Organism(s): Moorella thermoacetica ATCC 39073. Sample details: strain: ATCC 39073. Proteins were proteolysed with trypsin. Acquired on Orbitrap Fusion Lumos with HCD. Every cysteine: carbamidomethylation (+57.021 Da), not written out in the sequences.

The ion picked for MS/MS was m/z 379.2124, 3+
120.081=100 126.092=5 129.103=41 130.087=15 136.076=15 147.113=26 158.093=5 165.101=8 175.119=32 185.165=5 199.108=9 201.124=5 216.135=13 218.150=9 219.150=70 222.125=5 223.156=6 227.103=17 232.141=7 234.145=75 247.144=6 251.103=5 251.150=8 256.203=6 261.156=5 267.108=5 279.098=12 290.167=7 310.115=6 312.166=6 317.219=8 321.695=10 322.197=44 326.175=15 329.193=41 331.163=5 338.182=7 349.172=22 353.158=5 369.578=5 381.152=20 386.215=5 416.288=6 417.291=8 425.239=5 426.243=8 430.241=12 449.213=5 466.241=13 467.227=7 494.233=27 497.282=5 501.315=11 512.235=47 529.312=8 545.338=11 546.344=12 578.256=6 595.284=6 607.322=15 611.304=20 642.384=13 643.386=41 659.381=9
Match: AGDHIIVTPGR
Estimated confidence: near certain
Mods: none | Calculated monoisotopic mass: 1134.6146 Da | Intensity explained: 22% | Bond coverage: 7 of 10 | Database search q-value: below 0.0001 | Neutral mass: 1134.615 Da | Order taken from the database: A1-H4
Assignments: {"y1": 175.119, "y2": 232.141, "y3": 329.193, "y3²⁺": 165.101, "y4": 430.241, "y5": 529.312, "y6": 642.384, "y6²⁺": 321.695, "b4": 381.152, "b5": 494.233, "b6": 607.322, "y1-NH3": 158.093, "y3-NH3": 312.166, "a4": 353.158, "a5": 466.241}